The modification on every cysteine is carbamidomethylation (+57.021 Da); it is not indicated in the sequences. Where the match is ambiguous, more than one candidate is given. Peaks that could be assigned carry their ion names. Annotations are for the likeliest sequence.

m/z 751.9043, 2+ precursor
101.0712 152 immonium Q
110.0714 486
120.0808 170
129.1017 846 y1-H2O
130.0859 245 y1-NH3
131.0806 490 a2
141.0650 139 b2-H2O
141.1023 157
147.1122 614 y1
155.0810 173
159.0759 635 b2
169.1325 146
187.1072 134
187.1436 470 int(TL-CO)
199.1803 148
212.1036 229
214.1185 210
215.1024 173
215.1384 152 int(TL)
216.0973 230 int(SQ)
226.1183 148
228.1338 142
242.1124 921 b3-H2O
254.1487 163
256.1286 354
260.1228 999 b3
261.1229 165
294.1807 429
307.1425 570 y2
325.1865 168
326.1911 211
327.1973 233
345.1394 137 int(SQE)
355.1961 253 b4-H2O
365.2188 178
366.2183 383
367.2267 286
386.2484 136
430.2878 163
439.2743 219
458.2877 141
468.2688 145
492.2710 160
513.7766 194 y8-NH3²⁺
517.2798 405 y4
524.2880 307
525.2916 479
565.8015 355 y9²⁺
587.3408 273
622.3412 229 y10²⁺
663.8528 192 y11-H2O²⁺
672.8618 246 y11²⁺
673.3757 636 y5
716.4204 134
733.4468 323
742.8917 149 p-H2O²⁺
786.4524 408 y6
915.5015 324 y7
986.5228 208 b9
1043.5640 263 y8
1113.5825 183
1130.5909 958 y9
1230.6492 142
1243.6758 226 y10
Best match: SATLSQEIRPICK - 99%
Mods: only the fixed ones; Formula: C63H111N19O21S; Explained intensity: 60%; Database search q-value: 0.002

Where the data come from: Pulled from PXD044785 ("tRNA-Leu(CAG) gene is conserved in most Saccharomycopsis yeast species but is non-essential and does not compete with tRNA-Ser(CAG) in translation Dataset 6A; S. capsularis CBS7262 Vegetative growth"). This sample is of Saccharomycopsis capsularis origin. Recorded for this sample: strain: CBS7262; material: cells; time: vegetative growth, 3 days; medium: YPD agar. The proteins had been digested by trypsin. Spectra were acquired by HCD fragmentation; the instrument was Q Exactive.